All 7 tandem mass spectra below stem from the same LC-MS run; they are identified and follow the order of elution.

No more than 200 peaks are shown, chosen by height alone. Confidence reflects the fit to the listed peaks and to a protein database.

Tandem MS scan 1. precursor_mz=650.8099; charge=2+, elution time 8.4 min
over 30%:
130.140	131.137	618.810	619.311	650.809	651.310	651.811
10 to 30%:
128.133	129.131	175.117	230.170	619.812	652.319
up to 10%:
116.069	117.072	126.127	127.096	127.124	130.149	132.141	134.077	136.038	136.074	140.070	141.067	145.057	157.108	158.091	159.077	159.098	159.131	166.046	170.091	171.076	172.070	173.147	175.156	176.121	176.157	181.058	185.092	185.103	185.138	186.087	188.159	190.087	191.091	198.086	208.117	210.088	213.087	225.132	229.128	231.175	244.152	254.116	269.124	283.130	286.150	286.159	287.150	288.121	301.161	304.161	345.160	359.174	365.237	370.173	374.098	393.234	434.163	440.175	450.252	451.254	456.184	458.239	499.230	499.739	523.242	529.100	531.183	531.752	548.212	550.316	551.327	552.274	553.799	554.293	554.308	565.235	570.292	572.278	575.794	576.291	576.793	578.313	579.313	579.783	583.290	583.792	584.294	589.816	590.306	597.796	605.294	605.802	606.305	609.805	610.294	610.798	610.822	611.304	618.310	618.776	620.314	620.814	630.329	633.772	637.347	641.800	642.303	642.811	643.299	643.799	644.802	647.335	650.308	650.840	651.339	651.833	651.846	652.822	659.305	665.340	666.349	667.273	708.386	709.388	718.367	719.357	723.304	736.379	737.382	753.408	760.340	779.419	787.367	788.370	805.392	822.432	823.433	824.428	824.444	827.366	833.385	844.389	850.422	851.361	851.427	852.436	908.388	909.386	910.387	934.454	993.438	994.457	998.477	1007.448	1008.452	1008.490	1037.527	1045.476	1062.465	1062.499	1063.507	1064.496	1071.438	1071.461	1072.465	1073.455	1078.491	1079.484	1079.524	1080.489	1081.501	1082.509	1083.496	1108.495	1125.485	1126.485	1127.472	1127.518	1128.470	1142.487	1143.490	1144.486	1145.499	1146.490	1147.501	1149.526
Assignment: [TMT6plex]-YGQSANM[Oxidation]ER [99%]
Chemical formula: C50[13C]4H86N15[15N]O19S
Precursor error: -2.1 ppm
Fragment matches: 175.117: y1 | 304.161: y2 | 565.235: y4 | 723.304: y6 | 851.361: y7 | 908.388: y8 | 393.234: b1 | 450.252: b2 | 578.313: b3 | 665.340: b4 | 736.379: b5 | 850.422: b6 | 1126.485: b8 | 157.108: y1-18 | 158.091: y1-17 | 286.150: y2-18 | 434.163: y3-17 | 548.212: y4-17 | 572.278: y5-64 | 659.305: y6-64 | 787.367: y7-64 | 844.389: y8-64 | 647.335: b4-18 | 718.367: b5-18 | 719.357: b5-17 | 833.385: b6-17 | 1062.499: b8-64 | 1108.495: b8-18 | 365.237: a1 | 550.316: a3 | 637.347: a4 | 708.386: a5 | 822.432: a6 | 618.810: prec-64^2 | 641.800: prec-18^2 | 642.303: prec-17^2 | 650.809: prec^2 | 136.074: imm. Y | 230.170: tag ion | 126.127: tag reporter | 127.124: tag reporter | 128.133: tag reporter | 129.131: tag reporter | 130.140: tag reporter | 131.137: tag reporter | 132.141: tag reporter M+1 | 176.121: y1 M+1 | 231.175: tag ion M+1 | 451.254: b2 M+1 | 579.313: b3 M+1 | 619.311: prec-64^2 M+1 | 619.812: prec-64^2 M+2 | 620.314: prec-64^2 M+3 | 642.811: prec-17^2 M+1 | 651.310: prec^2 M+1 | 651.811: prec^2 M+2 | 666.349: b4 M+1 | 709.388: a5 M+1 | 737.382: b5 M+1 | 788.370: y7-64 M+1 | 823.433: a6 M+1 | 824.444: a6 M+2 | 851.427: b6 M+1 | 852.436: b6 M+2 | 909.386: y8 M+1 | 910.387: y8 M+2 | 1063.507: b8-64 M+1

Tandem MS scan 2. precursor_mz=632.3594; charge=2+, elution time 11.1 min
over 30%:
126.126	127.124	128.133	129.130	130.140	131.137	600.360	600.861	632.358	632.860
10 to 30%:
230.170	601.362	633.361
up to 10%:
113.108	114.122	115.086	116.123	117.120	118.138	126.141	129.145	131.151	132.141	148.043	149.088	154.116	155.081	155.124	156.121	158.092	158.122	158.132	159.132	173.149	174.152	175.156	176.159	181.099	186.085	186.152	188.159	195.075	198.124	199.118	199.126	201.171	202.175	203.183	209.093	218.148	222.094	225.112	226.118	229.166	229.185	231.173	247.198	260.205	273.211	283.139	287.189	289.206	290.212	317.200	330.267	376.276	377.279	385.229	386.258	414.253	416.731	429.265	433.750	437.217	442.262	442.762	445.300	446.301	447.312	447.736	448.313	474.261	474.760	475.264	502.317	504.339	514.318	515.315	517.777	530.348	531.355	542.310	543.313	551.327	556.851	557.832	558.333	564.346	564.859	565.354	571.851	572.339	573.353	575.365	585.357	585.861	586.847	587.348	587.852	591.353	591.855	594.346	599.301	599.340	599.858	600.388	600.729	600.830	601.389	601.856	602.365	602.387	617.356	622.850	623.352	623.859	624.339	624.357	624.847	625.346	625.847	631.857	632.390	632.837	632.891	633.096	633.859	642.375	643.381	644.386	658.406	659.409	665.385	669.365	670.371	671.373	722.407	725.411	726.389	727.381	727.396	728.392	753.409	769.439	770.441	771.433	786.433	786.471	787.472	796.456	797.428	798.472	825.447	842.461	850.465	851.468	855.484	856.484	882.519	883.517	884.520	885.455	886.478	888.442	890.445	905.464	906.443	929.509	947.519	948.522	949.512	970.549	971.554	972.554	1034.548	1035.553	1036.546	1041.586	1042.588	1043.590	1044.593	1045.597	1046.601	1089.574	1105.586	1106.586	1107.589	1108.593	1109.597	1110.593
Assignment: [TMT6plex]-SPQGAM[Oxidation]AK[TMT6plex] [90%]
Chemical formula: C48[13C]8H96N12[15N]2O16S
Precursor error: -1.3 ppm
Fragment matches: 376.276: y1 | 447.312: y2 | 594.346: y3 | 665.385: y4 | 722.407: y5 | 850.465: y6 | 947.519: y7 | 474.261: y7^2 | 317.200: b1 | 414.253: b2 | 542.310: b3 | 599.340: b4 | 670.371: b5 | 888.442: b7 | 530.348: y3-64 | 601.389: y4-64 | 658.406: y5-64 | 786.471: y6-64 | 883.517: y7-64 | 442.262: y7-64^2 | 753.409: b6-64 | 289.206: a1 | 386.258: a2 | 514.318: a3 | 642.375: a5 | 600.360: prec-64^2 | 623.352: prec-18^2 | 632.358: prec^2 | 230.170: tag ion | 126.126: tag reporter | 127.124: tag reporter | 128.133: tag reporter | 129.130: tag reporter | 129.145: tag reporter | 130.140: tag reporter | 131.137: tag reporter | 131.151: tag reporter | 132.141: tag reporter M+1 | 231.173: tag ion M+1 | 290.212: a1 M+1 | 377.279: y1 M+1 | 442.762: y7-64^2 M+1 | 448.313: y2 M+1 | 474.760: y7^2 M+1 | 475.264: y7^2 M+2 | 531.355: y3-64 M+1 | 543.313: b3 M+1 | 602.387: y4-64 M+1 | 623.859: prec-18^2 M+1 | 624.357: prec-18^2 M+2 | 632.860: prec^2 M+1 | 633.361: prec^2 M+2 | 633.859: prec^2 M+3 | 643.381: a5 M+1 | 644.386: a5 M+2 | 659.409: y5-64 M+1 | 671.373: b5 M+1 | 787.472: y6-64 M+1 | 851.468: y6 M+1 | 884.520: y7-64 M+1 | 948.522: y7 M+1

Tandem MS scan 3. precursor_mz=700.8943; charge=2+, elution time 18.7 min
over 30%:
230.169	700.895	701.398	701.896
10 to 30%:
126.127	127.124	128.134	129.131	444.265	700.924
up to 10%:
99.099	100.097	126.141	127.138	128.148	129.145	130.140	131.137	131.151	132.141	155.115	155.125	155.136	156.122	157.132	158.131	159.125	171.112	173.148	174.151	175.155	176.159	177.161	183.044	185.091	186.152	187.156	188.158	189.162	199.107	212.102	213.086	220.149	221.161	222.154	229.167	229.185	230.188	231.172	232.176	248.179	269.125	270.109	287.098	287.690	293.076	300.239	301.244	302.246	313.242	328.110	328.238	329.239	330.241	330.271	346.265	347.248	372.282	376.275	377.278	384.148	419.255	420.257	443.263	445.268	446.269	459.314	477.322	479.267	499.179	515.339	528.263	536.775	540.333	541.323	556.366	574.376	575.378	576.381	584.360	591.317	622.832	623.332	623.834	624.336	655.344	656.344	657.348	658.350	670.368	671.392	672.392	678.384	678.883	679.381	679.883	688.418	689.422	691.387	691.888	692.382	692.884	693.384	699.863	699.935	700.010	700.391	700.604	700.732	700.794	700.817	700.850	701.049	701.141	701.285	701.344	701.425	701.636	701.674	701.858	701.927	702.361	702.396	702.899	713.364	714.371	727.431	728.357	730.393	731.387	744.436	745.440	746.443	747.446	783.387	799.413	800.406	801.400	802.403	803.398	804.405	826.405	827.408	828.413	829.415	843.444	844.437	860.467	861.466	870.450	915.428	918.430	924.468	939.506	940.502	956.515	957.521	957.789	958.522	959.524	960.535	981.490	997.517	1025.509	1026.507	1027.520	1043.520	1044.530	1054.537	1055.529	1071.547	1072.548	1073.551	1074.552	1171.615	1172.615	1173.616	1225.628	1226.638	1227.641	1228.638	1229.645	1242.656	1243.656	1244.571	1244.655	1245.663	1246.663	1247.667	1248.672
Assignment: [TMT6plex]-VDPDGNPTK[TMT6plex] [99%]
Chemical formula: C55[13C]8H103N13[15N]2O20
Precursor error: +2.0 ppm
Fragment matches: 376.275: y1 | 477.322: y2 | 574.376: y3 | 688.418: y4 | 745.440: y5 | 860.467: y6 | 957.521: y7 | 479.267: y7^2 | 1072.548: y8 | 536.775: y8^2 | 329.239: b1 | 444.265: b2 | 541.323: b3 | 656.344: b4 | 713.364: b5 | 827.408: b6 | 924.468: b7 | 1025.509: b8 | 459.314: y2-18 | 556.366: y3-18 | 671.392: y4-17 | 727.431: y5-18 | 843.444: y6-17 | 939.506: y7-18 | 1054.537: y8-18 | 1055.529: y8-17 | 528.263: y8-17^2 | 301.244: a1 | 799.413: a6 | 997.517: a8 | 691.888: prec-18^2 | 692.382: prec-17^2 | 700.895: prec^2 | 171.112: internal PT-28 | 185.091: internal DP-28 | 199.107: internal PT | 212.102: internal NP | 213.086: internal DP | 269.125: internal GNP | 270.109: internal PDG | 287.098: internal DGN | 384.148: internal PDGN | 230.169: tag ion | 126.127: tag reporter | 127.124: tag reporter | 127.138: tag reporter | 128.134: tag reporter | 129.131: tag reporter | 129.145: tag reporter | 130.140: tag reporter | 131.137: tag reporter | 131.151: tag reporter | 132.141: tag reporter M+1 | 231.172: tag ion M+1 | 232.176: tag ion M+2 | 302.246: a1 M+1 | 330.241: b1 M+1 | 377.278: y1 M+1 | 445.268: b2 M+1 | 446.269: b2 M+2 | 575.378: y3 M+1 | 576.381: y3 M+2 | 657.348: b4 M+1 | 658.350: b4 M+2 | 672.392: y4-17 M+1 | 689.422: y4 M+1 | 692.884: prec-17^2 M+1 | 693.384: prec-17^2 M+2 | 714.371: b5 M+1 | 746.443: y5 M+1 | 747.446: y5 M+2 | 828.413: b6 M+1 | 829.415: b6 M+2 | 861.466: y6 M+1 | 958.522: y7 M+1 | 959.524: y7 M+2 | 960.535: y7 M+3 | 1026.507: b8 M+1 | 1027.520: b8 M+2 | 1073.551: y8 M+1 | 1074.552: y8 M+2

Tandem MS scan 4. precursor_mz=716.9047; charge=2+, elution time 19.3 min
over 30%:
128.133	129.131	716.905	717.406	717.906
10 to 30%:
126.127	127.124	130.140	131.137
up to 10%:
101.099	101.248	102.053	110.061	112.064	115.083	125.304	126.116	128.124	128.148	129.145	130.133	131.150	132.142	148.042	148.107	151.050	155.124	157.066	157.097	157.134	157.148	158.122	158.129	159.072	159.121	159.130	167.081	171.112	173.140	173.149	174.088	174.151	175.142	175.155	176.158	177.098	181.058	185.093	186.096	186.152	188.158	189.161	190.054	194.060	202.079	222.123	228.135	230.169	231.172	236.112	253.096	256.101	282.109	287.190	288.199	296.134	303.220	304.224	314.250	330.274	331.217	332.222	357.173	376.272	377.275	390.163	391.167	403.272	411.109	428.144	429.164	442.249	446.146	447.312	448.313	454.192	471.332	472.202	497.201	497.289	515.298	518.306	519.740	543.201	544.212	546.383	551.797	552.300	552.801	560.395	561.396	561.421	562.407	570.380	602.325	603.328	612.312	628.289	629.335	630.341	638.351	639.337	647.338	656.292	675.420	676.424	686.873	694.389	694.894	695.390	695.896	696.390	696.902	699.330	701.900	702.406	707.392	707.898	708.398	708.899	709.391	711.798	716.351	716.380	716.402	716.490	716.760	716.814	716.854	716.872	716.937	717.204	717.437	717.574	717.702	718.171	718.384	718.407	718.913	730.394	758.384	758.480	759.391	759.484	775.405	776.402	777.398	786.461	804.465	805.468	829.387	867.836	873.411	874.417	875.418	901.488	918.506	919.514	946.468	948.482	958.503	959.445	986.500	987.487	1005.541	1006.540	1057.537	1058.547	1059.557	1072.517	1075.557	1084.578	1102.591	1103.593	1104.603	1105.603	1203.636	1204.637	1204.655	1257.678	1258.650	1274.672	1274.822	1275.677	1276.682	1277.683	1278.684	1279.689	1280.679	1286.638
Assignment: [TMT6plex]-TPSNEDIAK[TMT6plex] [99%]
Chemical formula: C56[13C]8H107N13[15N]2O21
Precursor error: -1.9 ppm
Fragment matches: 376.272: y1 | 447.312: y2 | 560.395: y3 | 675.420: y4 | 804.465: y5 | 918.506: y6 | 1005.541: y7 | 1102.591: y8 | 551.797: y8^2 | 331.217: b1 | 515.298: b3 | 758.384: b5 | 873.411: b6 | 986.500: b7 | 1057.537: b8 | 901.488: y6-17 | 1084.578: y8-18 | 497.289: b3-18 | 612.312: b4-17 | 303.220: a1 | 730.394: a5 | 958.503: a7 | 707.898: prec-18^2 | 716.905: prec^2 | 157.097: internal PS-28 | 167.081: internal PS-18 | 185.093: internal PS | 472.202: internal NEDI | 543.201: internal PSNED | 230.169: tag ion | 126.116: tag reporter | 126.127: tag reporter | 127.124: tag reporter | 128.124: tag reporter | 128.133: tag reporter | 129.131: tag reporter | 129.145: tag reporter | 130.133: tag reporter | 130.140: tag reporter | 131.137: tag reporter | 131.150: tag reporter | 132.142: tag reporter M+1 | 186.096: internal PS M+1 | 231.172: tag ion M+1 | 304.224: a1 M+1 | 332.222: b1 M+1 | 377.275: y1 M+1 | 448.313: y2 M+1 | 552.300: y8^2 M+1 | 552.801: y8^2 M+2 | 561.396: y3 M+1 | 676.424: y4 M+1 | 708.398: prec-18^2 M+1 | 708.899: prec-18^2 M+2 | 717.406: prec^2 M+1 | 759.391: b5 M+1 | 805.468: y5 M+1 | 874.417: b6 M+1 | 875.418: b6 M+2 | 919.514: y6 M+1 | 1006.540: y7 M+1 | 1058.547: b8 M+1 | 1059.557: b8 M+2 | 1103.593: y8 M+1 | 1104.603: y8 M+2 | 1105.603: y8 M+3

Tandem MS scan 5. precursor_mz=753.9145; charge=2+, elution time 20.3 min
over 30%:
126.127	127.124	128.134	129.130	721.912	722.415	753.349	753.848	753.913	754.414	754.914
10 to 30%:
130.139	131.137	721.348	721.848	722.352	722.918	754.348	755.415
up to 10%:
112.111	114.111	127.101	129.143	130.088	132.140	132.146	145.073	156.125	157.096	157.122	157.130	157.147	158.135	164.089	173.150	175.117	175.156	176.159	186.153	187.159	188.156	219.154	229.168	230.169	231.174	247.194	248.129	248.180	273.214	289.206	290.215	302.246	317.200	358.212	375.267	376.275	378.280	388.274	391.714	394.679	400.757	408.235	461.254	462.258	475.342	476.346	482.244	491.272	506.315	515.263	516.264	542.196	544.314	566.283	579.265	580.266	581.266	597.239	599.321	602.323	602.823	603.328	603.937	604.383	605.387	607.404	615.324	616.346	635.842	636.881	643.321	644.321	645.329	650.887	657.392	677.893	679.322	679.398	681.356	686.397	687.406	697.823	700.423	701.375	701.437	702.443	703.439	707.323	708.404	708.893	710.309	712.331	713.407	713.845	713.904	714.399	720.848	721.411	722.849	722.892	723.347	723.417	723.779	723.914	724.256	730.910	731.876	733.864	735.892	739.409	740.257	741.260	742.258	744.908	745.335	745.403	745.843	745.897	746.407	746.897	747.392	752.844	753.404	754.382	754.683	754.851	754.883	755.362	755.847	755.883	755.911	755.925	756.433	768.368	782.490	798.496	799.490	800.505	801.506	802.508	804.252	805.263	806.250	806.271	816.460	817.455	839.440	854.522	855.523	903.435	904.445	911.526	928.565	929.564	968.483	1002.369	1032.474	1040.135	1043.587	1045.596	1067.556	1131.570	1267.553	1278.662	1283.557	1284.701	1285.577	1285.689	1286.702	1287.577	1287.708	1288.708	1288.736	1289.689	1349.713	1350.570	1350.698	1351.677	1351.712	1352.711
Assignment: [TMT6plex]-SM[Oxidation]DQPVEVK[TMT6plex] [99%]
Chemical formula: C59[13C]8H113N13[15N]2O21S
Precursor error: -1.4 ppm
Fragment matches: 376.275: y1 | 475.342: y2 | 604.383: y3 | 800.505: y5 | 400.757: y5^2 | 928.565: y6 | 1043.587: y7 | 317.200: b1 | 579.265: b3 | 707.323: b4 | 903.435: b6 | 1032.474: b7 | 1131.570: b8 | 782.490: y5-18 | 911.526: y6-17 | 515.263: b3-64 | 643.321: b4-64 | 839.440: b6-64 | 968.483: b7-64 | 1067.556: b8-64 | 289.206: a1 | 679.322: a4 | 721.912: prec-64^2 | 744.908: prec-18^2 | 753.913: prec^2 | 230.169: tag ion | 126.127: tag reporter | 127.124: tag reporter | 128.134: tag reporter | 129.130: tag reporter | 129.143: tag reporter | 130.139: tag reporter | 131.137: tag reporter | 132.140: tag reporter M+1 | 231.174: tag ion M+1 | 476.346: y2 M+1 | 516.264: b3-64 M+1 | 580.266: b3 M+1 | 581.266: b3 M+2 | 605.387: y3 M+1 | 644.321: b4-64 M+1 | 645.329: b4-64 M+2 | 722.415: prec-64^2 M+1 | 722.918: prec-64^2 M+2 | 723.417: prec-64^2 M+3 | 745.403: prec-18^2 M+1 | 754.414: prec^2 M+1 | 801.506: y5 M+1 | 802.508: y5 M+2 | 904.445: b6 M+1 | 929.564: y6 M+1

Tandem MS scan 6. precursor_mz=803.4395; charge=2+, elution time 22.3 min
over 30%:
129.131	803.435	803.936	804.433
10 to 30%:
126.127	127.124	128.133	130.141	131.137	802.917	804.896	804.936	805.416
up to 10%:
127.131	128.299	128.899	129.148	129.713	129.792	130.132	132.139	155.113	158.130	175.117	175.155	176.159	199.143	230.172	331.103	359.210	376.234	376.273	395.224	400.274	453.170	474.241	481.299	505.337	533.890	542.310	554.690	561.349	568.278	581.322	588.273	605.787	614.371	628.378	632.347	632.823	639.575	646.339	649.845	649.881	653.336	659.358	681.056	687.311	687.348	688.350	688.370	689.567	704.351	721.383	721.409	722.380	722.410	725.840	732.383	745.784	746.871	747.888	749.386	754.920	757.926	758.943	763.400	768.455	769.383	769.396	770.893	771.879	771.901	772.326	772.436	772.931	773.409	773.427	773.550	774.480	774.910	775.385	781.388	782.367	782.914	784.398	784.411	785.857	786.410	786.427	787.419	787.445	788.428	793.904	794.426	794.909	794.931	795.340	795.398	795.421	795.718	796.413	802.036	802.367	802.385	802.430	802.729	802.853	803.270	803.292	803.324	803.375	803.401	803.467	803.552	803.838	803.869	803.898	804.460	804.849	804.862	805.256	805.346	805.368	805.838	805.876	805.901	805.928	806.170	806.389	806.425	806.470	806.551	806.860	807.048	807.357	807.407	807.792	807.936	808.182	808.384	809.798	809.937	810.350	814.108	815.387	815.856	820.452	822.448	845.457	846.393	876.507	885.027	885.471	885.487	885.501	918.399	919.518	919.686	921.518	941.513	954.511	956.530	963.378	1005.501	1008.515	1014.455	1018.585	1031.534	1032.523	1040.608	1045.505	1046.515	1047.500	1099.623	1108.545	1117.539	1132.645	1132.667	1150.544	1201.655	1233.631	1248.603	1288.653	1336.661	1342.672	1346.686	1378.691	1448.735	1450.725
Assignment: [TMT6plex]-EDNVVVC[Carbamidomethyl]NAK[TMT6plex] [99%]
Chemical formula: C62[13C]8H118N16[15N]2O22S
Precursor error: +2.9 ppm
Fragment matches: 376.273: y1 | 561.349: y3 | 721.383: y4 | 820.452: y5 | 919.518: y6 | 1018.585: y7 | 1132.645: y8 | 359.210: b1 | 474.241: b2 | 588.273: b3 | 687.348: b4 | 786.410: b5 | 885.487: b6 | 1045.505: b7 | 704.351: y4-17 | 769.396: b5-17 | 794.426: prec-18^2 | 794.909: prec-17^2 | 803.435: prec^2 | 126.127: tag reporter | 127.124: tag reporter | 127.131: tag reporter | 128.133: tag reporter | 129.131: tag reporter | 130.132: tag reporter | 130.141: tag reporter | 131.137: tag reporter | 688.350: b4 M+1 | 722.380: y4 M+1 | 794.931: prec-18^2 M+1 | 1046.515: b7 M+1

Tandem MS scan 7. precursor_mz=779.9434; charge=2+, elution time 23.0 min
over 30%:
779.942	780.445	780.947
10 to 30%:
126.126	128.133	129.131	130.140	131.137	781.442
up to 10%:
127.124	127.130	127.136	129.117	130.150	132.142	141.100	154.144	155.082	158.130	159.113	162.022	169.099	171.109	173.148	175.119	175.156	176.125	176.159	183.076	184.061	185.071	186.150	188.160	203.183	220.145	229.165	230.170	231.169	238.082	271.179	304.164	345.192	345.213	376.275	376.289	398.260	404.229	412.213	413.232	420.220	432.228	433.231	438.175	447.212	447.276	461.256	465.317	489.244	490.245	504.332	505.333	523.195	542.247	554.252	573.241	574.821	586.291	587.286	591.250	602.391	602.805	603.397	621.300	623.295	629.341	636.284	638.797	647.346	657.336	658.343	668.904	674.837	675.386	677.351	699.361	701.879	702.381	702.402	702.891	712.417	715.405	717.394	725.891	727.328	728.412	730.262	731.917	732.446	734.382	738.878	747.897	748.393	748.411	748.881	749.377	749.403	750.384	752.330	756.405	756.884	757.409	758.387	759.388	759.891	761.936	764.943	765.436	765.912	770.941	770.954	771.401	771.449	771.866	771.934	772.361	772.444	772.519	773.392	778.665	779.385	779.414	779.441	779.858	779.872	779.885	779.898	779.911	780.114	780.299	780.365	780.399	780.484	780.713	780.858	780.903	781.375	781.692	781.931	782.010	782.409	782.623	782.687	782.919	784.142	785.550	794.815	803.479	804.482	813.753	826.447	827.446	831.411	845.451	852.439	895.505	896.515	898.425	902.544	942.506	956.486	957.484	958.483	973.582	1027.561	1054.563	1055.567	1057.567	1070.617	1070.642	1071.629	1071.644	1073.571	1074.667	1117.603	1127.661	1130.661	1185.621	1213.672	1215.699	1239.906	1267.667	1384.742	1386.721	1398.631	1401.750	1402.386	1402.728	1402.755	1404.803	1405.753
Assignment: [TMT6plex]-DSGPAVAEVQK[TMT6plex] [99%]
Chemical formula: C62[13C]8H117N15[15N]2O22
Precursor error: -2.9 ppm
Fragment matches: 376.275: y1 | 504.332: y2 | 603.397: y3 | 732.446: y4 | 803.479: y5 | 902.544: y6 | 973.582: y7 | 1070.642: y8 | 1127.661: y9 | 345.192: b1 | 432.228: b2 | 489.244: b3 | 586.291: b4 | 657.336: b5 | 756.405: b6 | 827.446: b7 | 956.486: b8 | 1055.567: b9 | 715.405: y4-17 | 404.229: a2 | 461.256: a3 | 629.341: a5 | 728.412: a6 | 1027.561: a9 | 770.941: prec-18^2 | 779.942: prec^2 | 230.170: tag ion | 126.126: tag reporter | 127.124: tag reporter | 127.130: tag reporter | 127.136: tag reporter | 128.133: tag reporter | 129.131: tag reporter | 130.140: tag reporter | 131.137: tag reporter | 132.142: tag reporter M+1 | 490.245: b3 M+1 | 505.333: y2 M+1 | 757.409: b6 M+1 | 771.449: prec-18^2 M+1 | 804.482: y5 M+1 | 957.484: b8 M+1 | 958.483: b8 M+2 | 1071.644: y8 M+1

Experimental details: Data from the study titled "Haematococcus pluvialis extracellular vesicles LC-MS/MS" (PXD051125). The sample was digested using trypsin.